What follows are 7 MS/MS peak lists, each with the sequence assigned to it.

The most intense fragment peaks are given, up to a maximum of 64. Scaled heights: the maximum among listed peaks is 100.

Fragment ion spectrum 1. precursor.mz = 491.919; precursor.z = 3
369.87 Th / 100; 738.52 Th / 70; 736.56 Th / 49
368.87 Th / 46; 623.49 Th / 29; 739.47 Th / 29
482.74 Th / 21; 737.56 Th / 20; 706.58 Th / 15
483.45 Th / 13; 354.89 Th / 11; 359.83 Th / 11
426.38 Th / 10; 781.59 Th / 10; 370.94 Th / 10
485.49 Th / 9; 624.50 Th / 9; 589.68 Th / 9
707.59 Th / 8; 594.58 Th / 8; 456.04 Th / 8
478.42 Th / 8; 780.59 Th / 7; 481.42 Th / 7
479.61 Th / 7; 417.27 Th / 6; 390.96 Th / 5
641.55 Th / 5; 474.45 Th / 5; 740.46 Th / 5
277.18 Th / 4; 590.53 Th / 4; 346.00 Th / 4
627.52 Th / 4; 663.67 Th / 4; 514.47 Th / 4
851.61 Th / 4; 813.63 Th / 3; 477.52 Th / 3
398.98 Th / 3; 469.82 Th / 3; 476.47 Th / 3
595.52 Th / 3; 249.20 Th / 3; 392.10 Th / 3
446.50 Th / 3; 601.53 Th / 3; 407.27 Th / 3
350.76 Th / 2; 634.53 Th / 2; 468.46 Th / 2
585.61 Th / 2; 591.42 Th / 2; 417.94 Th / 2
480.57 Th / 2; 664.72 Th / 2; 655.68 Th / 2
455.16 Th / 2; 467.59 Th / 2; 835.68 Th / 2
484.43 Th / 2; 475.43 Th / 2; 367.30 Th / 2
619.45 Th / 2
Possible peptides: {"GHLSVELPMDTFK": "probable"}
Chemical formula: C66H104N16O20S | Calculated mass: 1472.7334 Da
Peak annotations:
359.83 b7-H2O²⁺
368.87 b7²⁺
369.87 y6²⁺
426.38 y7²⁺
482.74 b9²⁺
623.49 b6
624.50 b6+i
641.55 y5
736.56 b7
737.56 b7+i
738.52 y6
739.47 y6+i
851.61 y7

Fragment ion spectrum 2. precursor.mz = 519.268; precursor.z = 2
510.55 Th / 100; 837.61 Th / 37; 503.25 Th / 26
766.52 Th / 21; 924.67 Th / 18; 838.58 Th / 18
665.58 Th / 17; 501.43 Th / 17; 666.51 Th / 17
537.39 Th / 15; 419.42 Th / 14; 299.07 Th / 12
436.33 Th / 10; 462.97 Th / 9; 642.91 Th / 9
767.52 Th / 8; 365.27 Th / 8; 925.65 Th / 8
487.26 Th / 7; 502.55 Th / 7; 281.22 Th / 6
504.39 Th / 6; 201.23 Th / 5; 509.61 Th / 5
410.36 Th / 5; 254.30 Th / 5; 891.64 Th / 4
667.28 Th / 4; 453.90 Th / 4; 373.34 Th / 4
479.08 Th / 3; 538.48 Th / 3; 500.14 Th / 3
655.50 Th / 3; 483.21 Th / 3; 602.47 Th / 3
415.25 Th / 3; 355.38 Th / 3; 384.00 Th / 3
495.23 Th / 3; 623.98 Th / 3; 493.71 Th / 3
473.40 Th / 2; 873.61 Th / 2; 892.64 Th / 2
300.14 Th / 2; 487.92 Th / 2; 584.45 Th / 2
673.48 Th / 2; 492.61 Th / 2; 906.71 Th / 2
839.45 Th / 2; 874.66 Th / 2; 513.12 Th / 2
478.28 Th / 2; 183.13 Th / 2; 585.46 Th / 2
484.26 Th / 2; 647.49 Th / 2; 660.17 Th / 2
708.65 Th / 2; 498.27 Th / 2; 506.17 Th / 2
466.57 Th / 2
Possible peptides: {"ISATQTAAM[Oxidation]K": "secure"}
Chemical formula: C42H76N12O16S | Calculated mass: 1036.5223 Da
Peak annotations:
201.23 b2
254.30 b3-H2O
355.38 b4-H2O
365.27 y3
373.34 b4
419.42 y8²⁺ or y4-NH3
436.33 y4
462.97 y9²⁺
473.40 a5
501.43 b5
502.55 b5+i
510.55 precursor-H2O²⁺
537.39 y5
538.48 y5+i
584.45 b6-H2O
602.47 b6
647.49 y6-H2O
655.50 b7-H2O
665.58 y6
673.48 b7
766.52 y7
767.52 y7+i
837.61 y8
838.58 y8+i
873.61 b9-H2O
891.64 b9
892.64 b9+i
924.67 y9
925.65 y9+i

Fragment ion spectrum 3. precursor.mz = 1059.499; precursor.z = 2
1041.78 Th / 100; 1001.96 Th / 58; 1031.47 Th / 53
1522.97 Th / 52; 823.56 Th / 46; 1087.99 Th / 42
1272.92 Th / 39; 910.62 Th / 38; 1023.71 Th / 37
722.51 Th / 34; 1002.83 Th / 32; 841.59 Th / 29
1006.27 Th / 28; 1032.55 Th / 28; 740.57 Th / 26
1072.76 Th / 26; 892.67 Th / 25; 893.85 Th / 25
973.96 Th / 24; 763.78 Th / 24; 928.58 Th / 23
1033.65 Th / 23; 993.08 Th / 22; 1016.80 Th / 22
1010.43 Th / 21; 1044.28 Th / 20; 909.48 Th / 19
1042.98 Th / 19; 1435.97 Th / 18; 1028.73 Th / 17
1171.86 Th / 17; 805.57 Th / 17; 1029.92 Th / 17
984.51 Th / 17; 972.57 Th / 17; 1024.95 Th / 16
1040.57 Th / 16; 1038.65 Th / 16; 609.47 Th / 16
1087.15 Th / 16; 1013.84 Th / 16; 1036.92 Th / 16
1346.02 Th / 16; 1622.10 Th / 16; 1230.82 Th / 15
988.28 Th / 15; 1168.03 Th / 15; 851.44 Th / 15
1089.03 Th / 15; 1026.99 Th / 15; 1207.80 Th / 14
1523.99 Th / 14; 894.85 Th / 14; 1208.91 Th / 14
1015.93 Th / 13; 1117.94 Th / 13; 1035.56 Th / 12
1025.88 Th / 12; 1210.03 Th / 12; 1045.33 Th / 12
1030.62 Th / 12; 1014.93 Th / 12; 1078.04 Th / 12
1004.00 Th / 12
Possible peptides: {"NGPVEVSYTVYEDFAHYK": "secure"}
Chemical formula: C98H136N22O31 | Calculated mass: 2116.9742 Da
Peak annotations:
892.67 y7-NH3
909.48 y7
1028.73 b10-H2O
1072.76 y8
1171.86 y9
1272.92 y10
1435.97 y11
1522.97 y12
1523.99 y12+i
1622.10 y13

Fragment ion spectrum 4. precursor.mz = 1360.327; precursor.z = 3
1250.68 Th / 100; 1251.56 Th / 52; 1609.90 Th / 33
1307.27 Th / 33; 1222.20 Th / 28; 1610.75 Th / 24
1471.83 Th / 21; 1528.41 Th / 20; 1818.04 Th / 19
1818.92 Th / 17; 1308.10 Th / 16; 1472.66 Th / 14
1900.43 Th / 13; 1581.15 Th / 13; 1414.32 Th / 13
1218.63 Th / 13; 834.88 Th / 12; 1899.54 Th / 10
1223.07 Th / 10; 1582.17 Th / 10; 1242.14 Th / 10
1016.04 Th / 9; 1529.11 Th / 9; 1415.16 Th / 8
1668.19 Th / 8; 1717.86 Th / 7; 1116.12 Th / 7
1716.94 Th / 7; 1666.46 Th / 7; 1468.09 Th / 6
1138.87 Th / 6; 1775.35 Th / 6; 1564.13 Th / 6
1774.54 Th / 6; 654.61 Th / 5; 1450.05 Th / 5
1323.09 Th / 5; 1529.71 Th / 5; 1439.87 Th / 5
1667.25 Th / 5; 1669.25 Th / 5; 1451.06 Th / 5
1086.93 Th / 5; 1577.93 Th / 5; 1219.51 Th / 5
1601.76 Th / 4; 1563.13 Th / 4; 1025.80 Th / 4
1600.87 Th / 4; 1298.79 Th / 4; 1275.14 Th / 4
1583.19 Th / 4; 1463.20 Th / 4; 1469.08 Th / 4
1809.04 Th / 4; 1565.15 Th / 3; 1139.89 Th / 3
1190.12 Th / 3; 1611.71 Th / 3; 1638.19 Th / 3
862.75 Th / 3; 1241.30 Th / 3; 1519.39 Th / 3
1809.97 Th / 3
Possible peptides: {"NPAYSDTLYIDTLIGPDTVNTM[Oxidation]PGNALEAFVDHGTLAR": "probable"}
Chemical formula: C179H276N46O61S | Calculated mass: 4077.9630 Da
Peak annotations:
834.88 y16²⁺

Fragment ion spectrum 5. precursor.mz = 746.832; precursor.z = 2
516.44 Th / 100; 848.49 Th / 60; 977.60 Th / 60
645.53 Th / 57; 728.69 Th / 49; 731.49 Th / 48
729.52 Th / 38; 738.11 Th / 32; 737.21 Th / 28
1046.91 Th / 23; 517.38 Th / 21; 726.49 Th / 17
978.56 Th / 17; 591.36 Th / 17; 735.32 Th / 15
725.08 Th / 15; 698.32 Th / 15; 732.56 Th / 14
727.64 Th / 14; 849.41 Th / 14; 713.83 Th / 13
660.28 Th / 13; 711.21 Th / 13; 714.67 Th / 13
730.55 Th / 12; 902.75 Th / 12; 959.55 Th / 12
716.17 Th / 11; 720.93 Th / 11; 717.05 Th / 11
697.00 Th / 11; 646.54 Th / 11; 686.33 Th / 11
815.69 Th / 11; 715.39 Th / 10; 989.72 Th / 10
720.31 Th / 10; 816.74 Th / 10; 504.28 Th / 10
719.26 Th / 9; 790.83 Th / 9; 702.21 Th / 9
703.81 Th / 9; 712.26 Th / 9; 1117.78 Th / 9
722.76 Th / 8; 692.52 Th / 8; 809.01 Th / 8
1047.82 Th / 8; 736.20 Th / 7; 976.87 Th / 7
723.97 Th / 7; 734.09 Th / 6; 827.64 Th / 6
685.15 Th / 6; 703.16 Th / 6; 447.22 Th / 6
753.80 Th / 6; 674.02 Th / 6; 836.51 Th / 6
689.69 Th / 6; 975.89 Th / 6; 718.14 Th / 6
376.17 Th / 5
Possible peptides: {"[Acetyl]-M[Oxidation]DAAGSSAVEPSQGK": "secure"}
Chemical formula: C59H97N17O26S | Calculated mass: 1491.6511 Da
Peak annotations:
376.17 b3
447.22 b4
504.28 b5
516.44 y5
517.38 y5+i
591.36 b6
645.53 y6
646.54 y6+i
731.49 b8-H2O
732.56 b8-H2O+i
738.11 precursor-H2O²⁺
815.69 y8
848.49 b9
849.41 b9+i
902.75 y9
959.55 b10-H2O
977.60 b10
978.56 b10+i
989.72 y10
1117.78 y12

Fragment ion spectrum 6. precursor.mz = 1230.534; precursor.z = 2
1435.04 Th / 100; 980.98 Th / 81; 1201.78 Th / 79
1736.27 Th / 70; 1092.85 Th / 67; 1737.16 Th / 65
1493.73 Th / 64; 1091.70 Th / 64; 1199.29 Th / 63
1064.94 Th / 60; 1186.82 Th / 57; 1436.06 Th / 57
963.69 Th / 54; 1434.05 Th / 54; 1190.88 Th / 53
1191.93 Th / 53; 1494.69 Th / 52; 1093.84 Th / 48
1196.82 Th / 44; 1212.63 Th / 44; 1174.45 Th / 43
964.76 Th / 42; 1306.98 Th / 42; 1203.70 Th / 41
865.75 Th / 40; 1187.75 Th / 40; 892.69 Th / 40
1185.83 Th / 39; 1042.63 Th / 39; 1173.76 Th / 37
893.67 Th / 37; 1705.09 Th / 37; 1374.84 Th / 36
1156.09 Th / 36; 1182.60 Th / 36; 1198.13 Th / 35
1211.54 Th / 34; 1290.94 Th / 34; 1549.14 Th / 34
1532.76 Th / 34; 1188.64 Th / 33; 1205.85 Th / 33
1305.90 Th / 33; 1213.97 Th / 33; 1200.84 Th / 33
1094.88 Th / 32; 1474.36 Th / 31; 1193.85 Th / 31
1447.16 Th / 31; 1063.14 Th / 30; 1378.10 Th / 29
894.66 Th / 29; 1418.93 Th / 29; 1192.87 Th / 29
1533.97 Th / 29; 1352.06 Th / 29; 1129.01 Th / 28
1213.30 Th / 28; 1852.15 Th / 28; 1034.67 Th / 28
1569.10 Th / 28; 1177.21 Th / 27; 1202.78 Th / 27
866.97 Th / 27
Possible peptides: {"GFGFVTFGDENSMQDAIDGMHGK": "probable"}
Chemical formula: C106H154N28O36S2 | Calculated mass: 2459.0522 Da
Peak annotations:
1532.76 y14

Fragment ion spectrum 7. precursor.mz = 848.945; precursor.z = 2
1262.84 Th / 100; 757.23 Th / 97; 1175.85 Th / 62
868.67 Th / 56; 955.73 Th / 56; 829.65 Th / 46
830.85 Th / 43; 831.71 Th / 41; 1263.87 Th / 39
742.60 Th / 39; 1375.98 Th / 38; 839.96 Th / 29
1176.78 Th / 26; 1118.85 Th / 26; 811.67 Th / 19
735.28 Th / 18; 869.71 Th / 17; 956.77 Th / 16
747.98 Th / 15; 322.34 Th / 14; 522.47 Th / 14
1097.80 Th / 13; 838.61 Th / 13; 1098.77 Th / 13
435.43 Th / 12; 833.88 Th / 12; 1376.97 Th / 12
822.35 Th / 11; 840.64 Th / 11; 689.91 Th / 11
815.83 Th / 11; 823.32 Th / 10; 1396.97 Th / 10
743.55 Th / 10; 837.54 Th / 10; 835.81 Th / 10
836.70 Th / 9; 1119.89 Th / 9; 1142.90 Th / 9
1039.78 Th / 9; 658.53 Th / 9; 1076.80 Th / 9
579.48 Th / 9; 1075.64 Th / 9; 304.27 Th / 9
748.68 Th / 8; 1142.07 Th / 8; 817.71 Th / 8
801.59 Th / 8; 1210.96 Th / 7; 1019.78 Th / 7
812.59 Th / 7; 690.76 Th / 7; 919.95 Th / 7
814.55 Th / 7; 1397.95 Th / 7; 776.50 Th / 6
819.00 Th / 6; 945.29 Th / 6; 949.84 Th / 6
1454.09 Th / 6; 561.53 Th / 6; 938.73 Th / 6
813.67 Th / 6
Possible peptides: {"AIHLSGYSPLGNWGPK": "secure"}
Chemical formula: C79H117N21O21 | Calculated mass: 1695.8733 Da
Peak annotations:
322.34 b3
435.43 b4
522.47 b5
561.53 b6-H2O
579.48 b6
658.53 y6
742.60 b7
743.55 b7+i
757.23 y14²⁺
801.59 a8
811.67 b8-H2O
812.59 b8-H2O+i
829.65 b8
839.96 precursor-H2O²⁺
868.67 y8
869.71 y8+i
938.73 y9-NH3
955.73 y9
956.77 y9+i
1039.78 b10
1118.85 y10
1119.89 y10+i
1175.85 y11
1176.78 y11+i
1210.96 b12
1262.84 y12
1263.87 y12+i
1375.98 y13
1376.97 y13+i
1396.97 b13
1397.95 b13+i
1454.09 b14

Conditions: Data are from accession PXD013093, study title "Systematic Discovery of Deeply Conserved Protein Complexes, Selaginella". The sample material stems from Selaginella moellendorffii. The sample was digested using trypsin. Recorded on Orbitrap Fusion Lumos. Low-resolution MS/MS; allow 0.5 m/z on fragment masses.